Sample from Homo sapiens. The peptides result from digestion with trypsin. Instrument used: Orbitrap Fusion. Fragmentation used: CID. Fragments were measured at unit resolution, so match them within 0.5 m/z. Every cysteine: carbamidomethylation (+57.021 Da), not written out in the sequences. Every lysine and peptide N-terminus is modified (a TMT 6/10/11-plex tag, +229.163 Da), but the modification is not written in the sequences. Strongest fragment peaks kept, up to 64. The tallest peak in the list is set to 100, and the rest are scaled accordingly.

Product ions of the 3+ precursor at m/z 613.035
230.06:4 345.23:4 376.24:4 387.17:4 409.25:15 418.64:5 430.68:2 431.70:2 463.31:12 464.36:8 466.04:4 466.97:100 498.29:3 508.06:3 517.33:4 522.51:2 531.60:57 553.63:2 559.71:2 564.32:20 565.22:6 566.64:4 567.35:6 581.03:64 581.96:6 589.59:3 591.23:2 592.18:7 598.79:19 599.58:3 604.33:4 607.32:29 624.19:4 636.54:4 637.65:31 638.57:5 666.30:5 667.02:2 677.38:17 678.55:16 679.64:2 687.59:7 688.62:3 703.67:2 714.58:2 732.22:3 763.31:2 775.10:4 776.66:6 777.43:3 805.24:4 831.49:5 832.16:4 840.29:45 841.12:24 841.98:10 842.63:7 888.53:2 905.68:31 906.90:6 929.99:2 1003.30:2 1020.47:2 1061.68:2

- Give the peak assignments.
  [(376.24, "y1+"), (463.31, "y2+"), (564.32, "y3+"), (677.38, "y4+"), (776.66, "y5+"), (905.68, "y6+"), (1020.47, "y7+"), (409.25, "b3++"), (466.97, "b4++"), (1061.68, "b5+"), (531.60, "b5++"), (581.03, "b6++"), (637.65, "b7++"), (607.32, "prec-H2O+++"), (565.22, "y3+ isotope")]

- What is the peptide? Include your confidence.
  KTEDEVLTSK
Probability correct: 99%

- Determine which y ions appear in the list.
  y1, y2, y3, y4, y5, y6 and y7.

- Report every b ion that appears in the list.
  b3, b4, b5, b6 and b7.

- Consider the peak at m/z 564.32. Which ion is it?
  The peak at m/z 564.32 belongs to y3+, i.e. the last 3 residues (TSK), charge 1+.

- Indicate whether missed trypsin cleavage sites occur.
  1, namely after K1.